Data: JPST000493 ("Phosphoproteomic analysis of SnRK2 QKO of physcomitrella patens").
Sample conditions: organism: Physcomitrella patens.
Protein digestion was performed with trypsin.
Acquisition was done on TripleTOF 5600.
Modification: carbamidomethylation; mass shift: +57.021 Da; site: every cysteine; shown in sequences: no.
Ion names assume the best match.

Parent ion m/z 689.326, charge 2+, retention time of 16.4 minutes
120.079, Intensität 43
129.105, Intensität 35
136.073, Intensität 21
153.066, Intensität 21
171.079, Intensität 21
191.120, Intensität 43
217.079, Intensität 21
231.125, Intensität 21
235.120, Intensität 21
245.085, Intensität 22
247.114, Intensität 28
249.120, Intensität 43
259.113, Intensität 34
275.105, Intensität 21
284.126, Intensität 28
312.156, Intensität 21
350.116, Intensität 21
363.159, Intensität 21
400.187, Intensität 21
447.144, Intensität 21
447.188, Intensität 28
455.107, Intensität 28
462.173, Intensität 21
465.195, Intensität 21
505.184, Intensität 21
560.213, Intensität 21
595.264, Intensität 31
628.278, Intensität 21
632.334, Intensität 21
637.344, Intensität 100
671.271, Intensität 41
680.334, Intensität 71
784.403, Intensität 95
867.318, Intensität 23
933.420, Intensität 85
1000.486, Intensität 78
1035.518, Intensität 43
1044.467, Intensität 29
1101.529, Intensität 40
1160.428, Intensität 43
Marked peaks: 637.344 (y5), 784.403 (y6), 1000.486 (y8), 1101.529 (y9), 465.195 (b4), 447.188 (b4-H2O), 249.120 (a2), 680.334 (precursor-H2O^2), 120.079 (F immonium)
Ranked matches:
* EFTSEFPHVER (0.99)
Calculated monoisotopic mass: 1376.6361 Da
Share of listed intensity explained: 37%
Backbone bonds with an ion: 5 of 10
Measured neutral mass: 1376.637 Da